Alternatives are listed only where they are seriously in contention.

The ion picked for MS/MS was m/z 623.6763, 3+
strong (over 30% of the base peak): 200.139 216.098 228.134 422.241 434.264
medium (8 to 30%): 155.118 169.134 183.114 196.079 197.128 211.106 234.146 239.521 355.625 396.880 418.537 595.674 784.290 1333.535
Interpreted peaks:
y2	234.146
y4	434.264
b2	228.134
b2-NH3	211.106
a2	200.139
internal PPVQ	422.241
Sequence: NLSQLPPVQIVMDSLSK - 60% / other - 40%

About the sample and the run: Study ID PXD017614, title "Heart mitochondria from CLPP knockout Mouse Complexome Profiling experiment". Derived from Mus musculus. Sample details: material: heart mitochondria; extract: digitonin, BN-PAGE gel slices. Enzyme: trypsin. Acquisition instrument: Q Exactive. These are deconvoluted peaks, so an ion of higher charge, the precursor included, can appear at its 1+ m/z.